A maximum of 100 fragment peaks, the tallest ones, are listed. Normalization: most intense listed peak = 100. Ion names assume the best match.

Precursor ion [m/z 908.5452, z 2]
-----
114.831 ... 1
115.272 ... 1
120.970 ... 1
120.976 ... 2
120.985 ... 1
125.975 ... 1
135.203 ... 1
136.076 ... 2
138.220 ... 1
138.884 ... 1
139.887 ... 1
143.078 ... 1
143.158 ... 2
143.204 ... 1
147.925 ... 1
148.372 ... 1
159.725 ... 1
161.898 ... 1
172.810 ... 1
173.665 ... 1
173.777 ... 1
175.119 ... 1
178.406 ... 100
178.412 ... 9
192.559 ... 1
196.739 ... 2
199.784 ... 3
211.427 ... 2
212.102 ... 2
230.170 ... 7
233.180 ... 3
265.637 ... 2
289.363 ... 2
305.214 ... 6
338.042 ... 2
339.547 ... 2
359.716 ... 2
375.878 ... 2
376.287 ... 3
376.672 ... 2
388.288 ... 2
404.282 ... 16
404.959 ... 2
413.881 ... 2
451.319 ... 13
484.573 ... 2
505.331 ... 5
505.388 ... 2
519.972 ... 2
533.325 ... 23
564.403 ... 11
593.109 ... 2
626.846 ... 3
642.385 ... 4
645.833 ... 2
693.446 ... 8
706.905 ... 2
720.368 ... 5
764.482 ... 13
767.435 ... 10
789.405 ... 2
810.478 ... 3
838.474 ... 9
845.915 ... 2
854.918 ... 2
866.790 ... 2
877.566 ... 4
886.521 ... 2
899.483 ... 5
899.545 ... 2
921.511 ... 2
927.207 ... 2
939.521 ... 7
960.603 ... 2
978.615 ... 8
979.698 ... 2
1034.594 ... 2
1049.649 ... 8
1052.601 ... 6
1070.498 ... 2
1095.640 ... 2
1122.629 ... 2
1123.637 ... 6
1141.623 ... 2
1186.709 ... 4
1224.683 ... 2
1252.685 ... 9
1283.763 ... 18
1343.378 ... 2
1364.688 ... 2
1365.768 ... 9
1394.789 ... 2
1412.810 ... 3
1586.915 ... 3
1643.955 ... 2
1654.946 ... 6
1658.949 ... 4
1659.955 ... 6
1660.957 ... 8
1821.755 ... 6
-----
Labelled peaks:
  533.325 b2
  1283.763 y9
  404.282 b1
  764.482 y4
  451.319 y1
  564.403 y2
  767.435 b4
  1365.768 b10
  1252.685 b9
  838.474 b5
  978.615 y6
  693.446 y3
  1049.649 y7
  939.521 b6
  1123.637 b8
  1052.601 b7
  305.214 tag ion
  505.331 a2
  877.566 y5
  1186.709 y8
  642.385 y9++
  626.846 b9++
  810.478 a5
  376.287 a1
  1412.810 y10
  921.511 b6-H2O
  1034.594 b7-H2O
  960.603 y6-H2O
  899.545 p-H2O++
  1394.789 y10-H2O
  1224.683 a9
  706.905 y10++
  1095.640 a8
Sequence: [TMTpro]-VEPHATIAEIK[TMTpro], high
Modified residues: a TMTpro tag on the N-terminus and a TMTpro tag on K11
Molecular formula: C70[13C]14H140N16[15N]4O23
Theoretical neutral mass: 1815.0751 Da
Precursor error: +0.4 ppm
Explained intensity: 48%
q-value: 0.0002
Protein's organism: Homo sapiens
Observed mass: 1815.076 Da
Residues whose order the peaks leave open: none

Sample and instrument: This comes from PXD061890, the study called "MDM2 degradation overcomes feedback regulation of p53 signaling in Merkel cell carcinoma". The sample was taken from Homo sapiens. The sample was digested using trypsin. Spectra were acquired by HCD fragmentation; the instrument was Orbitrap Fusion Lumos.